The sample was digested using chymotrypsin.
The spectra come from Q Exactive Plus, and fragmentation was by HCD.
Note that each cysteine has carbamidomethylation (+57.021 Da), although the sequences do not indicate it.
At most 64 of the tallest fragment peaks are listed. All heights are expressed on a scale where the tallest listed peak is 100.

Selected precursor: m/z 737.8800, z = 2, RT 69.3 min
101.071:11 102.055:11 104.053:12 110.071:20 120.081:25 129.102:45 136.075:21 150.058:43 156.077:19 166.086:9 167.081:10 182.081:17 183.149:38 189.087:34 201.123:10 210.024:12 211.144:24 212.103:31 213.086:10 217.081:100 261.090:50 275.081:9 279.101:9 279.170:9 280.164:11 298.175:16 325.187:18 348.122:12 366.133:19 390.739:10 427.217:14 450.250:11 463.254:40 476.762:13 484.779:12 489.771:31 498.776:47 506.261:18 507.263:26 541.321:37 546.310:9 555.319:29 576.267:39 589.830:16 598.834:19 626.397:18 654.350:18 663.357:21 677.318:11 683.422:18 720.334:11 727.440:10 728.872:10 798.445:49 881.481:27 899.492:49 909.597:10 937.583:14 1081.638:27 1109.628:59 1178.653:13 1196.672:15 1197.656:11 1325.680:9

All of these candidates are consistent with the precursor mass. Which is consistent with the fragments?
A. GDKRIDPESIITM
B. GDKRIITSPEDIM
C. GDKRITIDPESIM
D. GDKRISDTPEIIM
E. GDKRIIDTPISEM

E - GDKRIIDTPISEM.

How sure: 0.99
Marked peaks: 150.06 y1, 279.10 y2, 366.13 y3, 576.27 y5, 677.32 y6, 683.42 b6, 798.45 b7, 899.49 b8, 450.25 b8^2, 498.78 b9^2, 1109.63 b10, 555.32 b10^2, 1196.67 b11, 598.83 b11^2, 663.36 b12^2, 261.09 y2-H2O, 348.12 y3-H2O, 881.48 b8-H2O, 489.77 b9-H2O^2, 546.31 b10-H2O^2, 1178.65 b11-H2O, 589.83 b11-H2O^2, 654.35 b12-H2O^2, 1081.64 a10, 728.87 prec-H2O^2, 183.15 PI-CO internal, 189.09 DT-CO internal, 201.12 IS internal, 211.14 PI internal, 217.08 DT internal, 280.16 PIS-H2O internal, 298.18 PIS internal, 427.22 IDTP internal, 102.06 imm E, 104.05 imm M